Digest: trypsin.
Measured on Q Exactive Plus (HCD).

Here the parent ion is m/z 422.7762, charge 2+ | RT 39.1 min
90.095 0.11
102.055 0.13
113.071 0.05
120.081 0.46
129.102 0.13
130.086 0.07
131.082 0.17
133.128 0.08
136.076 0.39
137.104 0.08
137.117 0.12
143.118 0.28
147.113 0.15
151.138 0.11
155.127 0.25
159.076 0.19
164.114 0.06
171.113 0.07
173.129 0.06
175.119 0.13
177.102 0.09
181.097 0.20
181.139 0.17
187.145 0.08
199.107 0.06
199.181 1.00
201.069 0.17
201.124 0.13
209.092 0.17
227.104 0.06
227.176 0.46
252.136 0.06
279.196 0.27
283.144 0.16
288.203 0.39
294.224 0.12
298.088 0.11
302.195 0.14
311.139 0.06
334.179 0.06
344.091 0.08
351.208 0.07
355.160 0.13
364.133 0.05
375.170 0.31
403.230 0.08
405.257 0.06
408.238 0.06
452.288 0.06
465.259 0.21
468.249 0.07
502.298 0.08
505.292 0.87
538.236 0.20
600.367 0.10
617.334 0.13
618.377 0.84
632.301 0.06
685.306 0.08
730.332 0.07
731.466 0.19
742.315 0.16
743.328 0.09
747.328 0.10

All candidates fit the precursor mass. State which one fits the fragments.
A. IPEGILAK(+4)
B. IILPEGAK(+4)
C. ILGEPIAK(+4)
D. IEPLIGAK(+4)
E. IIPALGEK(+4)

B - IILPEGAK(+4). The counts of b and y ions that match are 2 for A, 7 for B, 4 for C, 3 for D and 4 for E.

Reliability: secure
Ion assignments: 151.138 is y1 | 279.196 is y3 | 408.238 is y4 | 505.292 is y5 | 618.377 is y6 | 731.466 is y7 | 227.176 is b2 | 133.128 is y1-H2O | 600.367 is y6-H2O | 199.181 is a2 | 355.160 is int PEGA | 102.055 is imm(E)